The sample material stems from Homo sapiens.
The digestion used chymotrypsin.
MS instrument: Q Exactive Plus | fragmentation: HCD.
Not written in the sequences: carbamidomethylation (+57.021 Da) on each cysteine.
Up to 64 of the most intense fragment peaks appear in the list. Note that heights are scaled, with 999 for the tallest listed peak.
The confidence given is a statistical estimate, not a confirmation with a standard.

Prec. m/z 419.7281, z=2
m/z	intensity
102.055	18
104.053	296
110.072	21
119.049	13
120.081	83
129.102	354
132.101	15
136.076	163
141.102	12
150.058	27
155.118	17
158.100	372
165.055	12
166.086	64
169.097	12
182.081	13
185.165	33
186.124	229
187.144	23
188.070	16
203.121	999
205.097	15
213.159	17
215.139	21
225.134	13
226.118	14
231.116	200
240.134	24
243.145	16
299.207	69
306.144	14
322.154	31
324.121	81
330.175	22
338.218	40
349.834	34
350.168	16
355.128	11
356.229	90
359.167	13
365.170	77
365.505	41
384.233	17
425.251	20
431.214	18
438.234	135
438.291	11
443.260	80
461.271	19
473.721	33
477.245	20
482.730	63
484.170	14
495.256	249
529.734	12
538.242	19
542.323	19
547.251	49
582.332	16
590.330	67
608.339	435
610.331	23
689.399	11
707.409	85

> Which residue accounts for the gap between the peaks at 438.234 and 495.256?
Between the peaks lies a gap of 57.022, matching glycine (G), for which the residue mass is 57.021.

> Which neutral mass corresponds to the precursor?
Applying (m/z − 1.00728) × 2 yields 837.442 Da.

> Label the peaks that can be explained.
166.086 is y1 +F, 438.234 is y4 +KGS, 495.256 is y5 +G, 608.339 is y6 +L, 707.409 is y7 +V, 231.116 is b2 +MV, 477.245 is y5-H2O, 590.330 is y6-H2O, 689.399 is y7-H2O, 203.121 is a2, 185.165 is int VL-CO, 186.124 is int GK, 213.159 is int VL, 243.145 is int GKG, 299.207 is int LGK, 330.175 is int GKGS, 356.229 is int LGKG, 104.053 is imm(M), 120.081 is imm(F)

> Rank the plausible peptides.
MVLGKGSF
Conf.: near certain, 99%
Close rivals: none found

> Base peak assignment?
m/z 203.121 corresponds to a2, i.e. the first 2 residues (MV), charge 1+, minus CO.

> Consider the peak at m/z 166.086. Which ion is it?
The signal at m/z 166.086 corresponds to y1, namely the last residue (F), charge 1+.

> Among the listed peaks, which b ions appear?
b2.

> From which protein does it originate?
Protein kinase C alpha type (PRKCA, P17252), residues 343 to 350 (not unique: other genes encoding it, 2).